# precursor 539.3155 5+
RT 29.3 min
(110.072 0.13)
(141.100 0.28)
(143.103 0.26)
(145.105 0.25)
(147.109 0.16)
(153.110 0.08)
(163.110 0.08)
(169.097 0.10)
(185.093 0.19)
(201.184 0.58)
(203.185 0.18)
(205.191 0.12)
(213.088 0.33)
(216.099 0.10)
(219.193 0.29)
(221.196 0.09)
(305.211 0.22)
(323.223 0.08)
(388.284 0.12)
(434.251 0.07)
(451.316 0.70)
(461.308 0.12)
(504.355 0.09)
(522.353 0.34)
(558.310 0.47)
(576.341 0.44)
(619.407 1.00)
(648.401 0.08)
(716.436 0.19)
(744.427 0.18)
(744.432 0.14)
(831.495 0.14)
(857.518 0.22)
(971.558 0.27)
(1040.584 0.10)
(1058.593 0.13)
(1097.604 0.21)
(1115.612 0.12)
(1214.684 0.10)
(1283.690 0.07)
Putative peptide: (itraq8)-RDPALNSGVSQK(itraq8)PDPAK(itraq8)
Confidence: very high
Modifications: an iTRAQ 8-plex tag on the N-terminus, an iTRAQ 8-plex tag on K12 and an iTRAQ 8-plex tag on K17
Chemical formula: C96[13C]21H198N33[15N]3O35
Calculated monoisotopic mass: 2691.5436 Da
Matched intensity: 66%
Cleavages seen: 12 of 16
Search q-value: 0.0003
Species: Homo sapiens
Measured neutral mass: 2691.541 Da
Residues the ladder does not order: P3-A4, S10-K12, P13-D14
Peak assignments:
169.097  int(PA)
185.093  int(DP-CO)
213.088  int(DP)
216.099  int(SQ)
305.211  intact tag
451.316  y1
461.308  b1
522.353  y2
558.310  b8++
576.341  b2
619.407  y3
648.401  int(SQK(itraq8))
716.436  a4
744.432  b4
831.495  y5
857.518  b5
971.558  b6
1040.584  b7-H2O
1058.593  b7
1097.604  b8-H2O
1115.612  b8
1214.684  b9
1283.690  b10-H2O

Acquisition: Organism(s): Homo sapiens. Conditions of this sample: strain: Calu-3; material: cells. The digest was prepared with trypsin. Spectra from TripleTOF 5600.